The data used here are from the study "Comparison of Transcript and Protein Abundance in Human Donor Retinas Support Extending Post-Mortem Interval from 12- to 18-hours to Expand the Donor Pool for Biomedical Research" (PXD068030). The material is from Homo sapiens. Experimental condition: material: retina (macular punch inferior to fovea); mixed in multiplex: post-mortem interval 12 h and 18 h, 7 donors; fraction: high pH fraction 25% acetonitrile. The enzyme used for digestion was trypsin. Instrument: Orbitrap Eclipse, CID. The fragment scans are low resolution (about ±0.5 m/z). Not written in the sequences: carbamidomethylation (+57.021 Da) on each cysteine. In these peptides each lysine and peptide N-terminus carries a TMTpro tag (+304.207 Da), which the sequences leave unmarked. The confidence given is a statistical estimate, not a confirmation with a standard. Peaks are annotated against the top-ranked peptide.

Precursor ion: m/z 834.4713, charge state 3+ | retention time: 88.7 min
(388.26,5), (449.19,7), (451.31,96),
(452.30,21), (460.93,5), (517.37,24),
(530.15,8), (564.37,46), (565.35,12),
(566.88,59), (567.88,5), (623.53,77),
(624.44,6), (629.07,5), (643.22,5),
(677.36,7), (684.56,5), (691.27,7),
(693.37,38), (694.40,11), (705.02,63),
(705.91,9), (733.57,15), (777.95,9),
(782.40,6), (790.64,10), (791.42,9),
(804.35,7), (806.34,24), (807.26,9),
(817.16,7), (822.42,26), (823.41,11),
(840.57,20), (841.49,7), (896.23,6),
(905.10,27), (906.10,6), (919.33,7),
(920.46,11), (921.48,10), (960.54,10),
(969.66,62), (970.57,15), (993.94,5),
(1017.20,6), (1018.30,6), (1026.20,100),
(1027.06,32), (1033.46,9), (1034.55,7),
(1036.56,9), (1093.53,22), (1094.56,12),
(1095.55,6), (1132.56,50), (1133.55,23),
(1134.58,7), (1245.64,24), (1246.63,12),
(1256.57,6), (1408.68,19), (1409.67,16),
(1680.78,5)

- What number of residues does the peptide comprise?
  Residue count: 17.

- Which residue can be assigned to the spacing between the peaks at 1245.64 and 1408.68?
  Spacing 163.04 -> tyrosine (Y), residue mass 163.06.

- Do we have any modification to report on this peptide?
  No, there is none to report.

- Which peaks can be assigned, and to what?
    451.31 y1 +K
  564.37 y2 +L
  693.37 y3 +E
  822.42 y4 +E
  921.48 y5 +V
  1036.56 y6 +D
  1093.53 y7 +G
  1256.57 y8 +Y
  629.07 y8^2
  691.27 b4
  920.46 b6 +TQ
  1033.46 b7 +L
  517.37 b7^2
  1132.56 b8 +V
  566.88 b8^2
  1245.64 b9 +L
  623.53 b9^2
  1408.68 b10 +Y
  705.02 b10^2
  733.57 b11^2 +G
  840.57 b13^2 +DV
  905.10 b14^2 +E
  969.66 b15^2 +E
  1026.20 b16^2 +L
  804.35 y4-18
  960.54 b15-18^2
  1017.20 b16-18^2
  452.30 y1 iso1
  565.35 y2 iso1
  694.40 y3 iso1
  823.41 y4 iso1
  1034.55 b7 iso1
  1094.56 y7 iso1
  1133.55 b8 iso1
  1246.63 b9 iso1
  1409.67 b10 iso1

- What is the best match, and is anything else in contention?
  1. SLGETQLVLYGDVEELK - 99%